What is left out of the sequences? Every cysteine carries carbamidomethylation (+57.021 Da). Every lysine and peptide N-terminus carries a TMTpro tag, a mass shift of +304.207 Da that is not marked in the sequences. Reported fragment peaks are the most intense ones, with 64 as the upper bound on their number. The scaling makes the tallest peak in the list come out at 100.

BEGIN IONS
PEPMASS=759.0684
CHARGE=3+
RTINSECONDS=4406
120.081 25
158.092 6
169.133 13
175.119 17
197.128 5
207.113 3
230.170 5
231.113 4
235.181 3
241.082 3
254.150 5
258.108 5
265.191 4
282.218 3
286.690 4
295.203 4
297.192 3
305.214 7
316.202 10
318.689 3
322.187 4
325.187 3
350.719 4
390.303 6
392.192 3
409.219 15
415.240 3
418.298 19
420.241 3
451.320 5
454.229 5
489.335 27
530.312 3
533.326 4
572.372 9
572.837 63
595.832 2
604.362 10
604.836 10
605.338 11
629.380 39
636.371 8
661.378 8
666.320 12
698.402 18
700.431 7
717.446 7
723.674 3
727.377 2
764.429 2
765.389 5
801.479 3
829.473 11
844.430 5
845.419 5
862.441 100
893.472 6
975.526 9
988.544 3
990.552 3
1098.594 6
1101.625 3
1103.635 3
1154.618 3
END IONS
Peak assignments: y1 (175.119); y2 (322.187); y3 (409.219); y6 (666.320); y7 (765.389); y8 (862.441); y9 (975.526); b1 (418.298); b2 (489.335); b3 (636.371); b4 (764.429); b5 (893.472); y1-NH3 (158.092); y3-NH3 (392.192); y8-H2O (844.430); y8-NH3 (845.419); b3-CH4SO (572.372); b4-CH4SO (700.431); b5-CH4SO (829.473); a1 (390.303); int(PV-CO) (169.133); int(PV) (197.128); int(PVG) (254.150); int(QE) (258.108); int(PVGA) (325.187); int(PVGAE) (454.229); imm F (120.081); cleaved tag (305.214)
Suggested sequence: LAM[Oxidation]QEFM[Oxidation]ILPVGAESFR, 90%
PTMs: oxidation on M3 and oxidation on M7 | Theoretical neutral mass: 2274.1713 Da | Error: +5.3 ppm | Explained intensity: 56% | Backbone bonds with an ion: 12 of 16 | Protein match: Gamma-enolase (Eno2, P07323) | Protein positions: 163-179 | Order not fixed by the main ion series: F6-I8, G12-E14

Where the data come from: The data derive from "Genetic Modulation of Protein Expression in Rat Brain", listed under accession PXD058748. Source species: Rattus norvegicus. The sample: material: whole brain. Proteins were subjected to digestion with trypsin. Data were collected with HCD fragmentation on Orbitrap Fusion.